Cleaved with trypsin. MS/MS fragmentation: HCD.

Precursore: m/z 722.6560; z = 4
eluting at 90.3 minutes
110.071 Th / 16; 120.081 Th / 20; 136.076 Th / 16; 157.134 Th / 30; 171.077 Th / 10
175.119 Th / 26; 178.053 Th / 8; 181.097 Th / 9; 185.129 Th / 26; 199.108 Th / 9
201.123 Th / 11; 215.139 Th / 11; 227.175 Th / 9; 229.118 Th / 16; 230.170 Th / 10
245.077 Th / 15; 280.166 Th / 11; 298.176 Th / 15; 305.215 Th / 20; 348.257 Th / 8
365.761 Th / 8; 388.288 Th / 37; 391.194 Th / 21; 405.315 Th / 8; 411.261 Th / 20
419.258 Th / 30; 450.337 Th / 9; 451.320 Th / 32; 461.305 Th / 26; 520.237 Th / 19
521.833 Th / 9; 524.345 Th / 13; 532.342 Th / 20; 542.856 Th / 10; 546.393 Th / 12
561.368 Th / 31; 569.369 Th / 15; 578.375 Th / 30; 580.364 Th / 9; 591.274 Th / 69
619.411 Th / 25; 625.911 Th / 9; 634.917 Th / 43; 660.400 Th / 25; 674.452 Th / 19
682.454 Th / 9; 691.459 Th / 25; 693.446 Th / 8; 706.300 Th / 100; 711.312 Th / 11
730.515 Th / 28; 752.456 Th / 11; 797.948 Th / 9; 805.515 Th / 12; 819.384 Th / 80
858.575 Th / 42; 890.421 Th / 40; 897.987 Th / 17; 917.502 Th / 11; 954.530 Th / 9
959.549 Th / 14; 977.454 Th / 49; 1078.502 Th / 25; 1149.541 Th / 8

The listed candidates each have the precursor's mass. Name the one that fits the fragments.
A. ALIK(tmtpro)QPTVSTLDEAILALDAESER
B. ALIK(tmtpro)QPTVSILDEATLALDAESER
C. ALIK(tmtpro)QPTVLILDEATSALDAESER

Answer: C
Matched ions (b and y): 12 for A, 12 for B and 18 for C.

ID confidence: secure, 99%
Annotated peaks: 157.134 is a2; 175.119 is y1; 181.097 is int(PT-H2O); 185.129 is b2; 199.108 is int(PT); 201.123 is int(TV); 227.175 is int(LI); 229.118 is int(LD); 245.077 is int(DE); 280.166 is int(PTV-H2O); 298.176 is int(PTV); 305.215 is whole tag; 365.761 is b4^2; 391.194 is y3; 411.261 is int(PTVL); 520.237 is y4; 524.345 is int(PTVLI); 546.393 is int(IK(tmtpro)); 561.368 is int(K(tmtpro)Q); 569.369 is b8-H2O^2; 578.375 is b8^2; 591.274 is y5; 625.911 is b9-H2O^2; 634.917 is b9^2; 674.452 is int(IK(tmtpro)Q); 682.454 is b10-H2O^2; 691.459 is b10^2; 706.300 is y6; 730.515 is b4; 805.515 is b12^2; 819.384 is y7; 858.575 is b5; 890.421 is y8; 977.454 is y9; 1078.502 is y10; 1149.541 is y11